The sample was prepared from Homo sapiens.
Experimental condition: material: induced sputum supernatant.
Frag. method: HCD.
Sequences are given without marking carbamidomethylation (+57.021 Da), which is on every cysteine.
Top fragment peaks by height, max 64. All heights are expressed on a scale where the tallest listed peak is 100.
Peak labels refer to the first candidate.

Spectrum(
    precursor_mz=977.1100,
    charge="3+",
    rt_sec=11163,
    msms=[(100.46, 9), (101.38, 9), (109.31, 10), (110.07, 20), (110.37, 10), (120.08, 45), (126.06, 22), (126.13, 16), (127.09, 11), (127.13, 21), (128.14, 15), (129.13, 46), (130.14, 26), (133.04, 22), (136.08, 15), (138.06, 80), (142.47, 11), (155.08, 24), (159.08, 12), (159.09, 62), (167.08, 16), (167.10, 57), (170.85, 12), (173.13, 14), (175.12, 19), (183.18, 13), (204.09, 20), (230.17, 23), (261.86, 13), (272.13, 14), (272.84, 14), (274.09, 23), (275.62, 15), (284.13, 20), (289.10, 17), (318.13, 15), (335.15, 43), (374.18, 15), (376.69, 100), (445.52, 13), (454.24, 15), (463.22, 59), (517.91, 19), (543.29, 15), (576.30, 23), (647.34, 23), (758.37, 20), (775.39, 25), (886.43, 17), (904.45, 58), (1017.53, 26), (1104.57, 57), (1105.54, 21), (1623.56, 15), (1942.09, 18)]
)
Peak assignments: 120.08 immonium F, 133.04 immonium C(cam), 159.09 immonium W, 175.12 y1, 272.13 b3-H2O, 284.13 int GPE, 318.13 y2-NH3, 335.15 y2, 374.18 int PEF, 463.22 y3, 543.29 b6-H2O, 576.30 y4, 647.34 y5, 758.37 y6-NH3, 775.39 y6, 886.43 y7-H2O, 904.45 y7, 1017.53 y8, 1104.57 y9
Rank 1: TTSSLACAQGPEFWCQSLEQALQCR as its M+1 isotope, 90%
Modified residues: only the fixed ones
Formula: C122H190N36O42S3
Calculated mass: 2927.3000 Da
From protein: Pulmonary surfactant-associated protein B (SFTPB, P07988)
Location: 26-50
Protein's organism: Homo sapiens
Precursor neutral mass: 2928.308 Da (M+1 peak)